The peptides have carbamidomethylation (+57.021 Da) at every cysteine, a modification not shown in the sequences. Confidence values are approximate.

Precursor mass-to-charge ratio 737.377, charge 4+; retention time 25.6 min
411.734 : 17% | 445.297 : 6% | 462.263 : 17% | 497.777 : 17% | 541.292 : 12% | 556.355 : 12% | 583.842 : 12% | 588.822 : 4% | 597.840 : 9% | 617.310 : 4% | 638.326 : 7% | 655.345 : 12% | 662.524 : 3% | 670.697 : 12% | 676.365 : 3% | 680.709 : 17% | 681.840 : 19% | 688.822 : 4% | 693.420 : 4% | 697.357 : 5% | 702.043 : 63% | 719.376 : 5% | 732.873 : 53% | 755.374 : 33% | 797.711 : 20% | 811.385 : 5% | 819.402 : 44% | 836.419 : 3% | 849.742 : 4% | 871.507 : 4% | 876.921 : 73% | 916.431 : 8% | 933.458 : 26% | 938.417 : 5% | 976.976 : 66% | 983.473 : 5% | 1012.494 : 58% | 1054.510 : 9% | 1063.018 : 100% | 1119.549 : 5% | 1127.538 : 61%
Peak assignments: 933.458 [y8], 638.326 [y11²⁺ +WGV], 681.840 [y12²⁺ +S], 755.374 [y13²⁺ +F], 819.402 [y14²⁺ +Q], 876.921 [y15²⁺ +D], 976.976 [y17²⁺ +SI], 1012.494 [y18²⁺ +A], 1063.018 [y19²⁺ +T], 1127.538 [y20²⁺ +E], 797.711 [y21³⁺ +H], 556.355 [b5], 693.420 [b6 +H], 411.734 [b7²⁺ +E], 462.263 [b8²⁺ +T], 497.777 [b9²⁺ +A], 541.292 [b10²⁺ +S], 597.840 [b11²⁺ +I], 655.345 [b12²⁺ +D], 719.376 [b13²⁺ +Q], 836.419 [b15²⁺ +FS], 1054.510 [y19-NH3²⁺], 588.822 [b11-H2O²⁺], 732.873 [precursor-H2O⁴⁺]
Candidates:
1) RLTGKHETASIDQFSWGVANRGCSIR 0.90
PTMs: only the fixed ones | Elemental formula: C125H200N42O39S | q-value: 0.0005 | Measured neutral mass: 2945.479 Da

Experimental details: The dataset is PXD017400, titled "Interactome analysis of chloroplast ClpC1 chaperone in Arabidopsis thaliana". The sample was obtained from Arabidopsis thaliana. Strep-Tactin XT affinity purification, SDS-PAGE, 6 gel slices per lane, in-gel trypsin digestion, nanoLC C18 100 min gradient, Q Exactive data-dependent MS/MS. The sample: material: rosette leaf, StrepTactin affinity eluate. Digest: trypsin. MS/MS acquired on Q Exactive.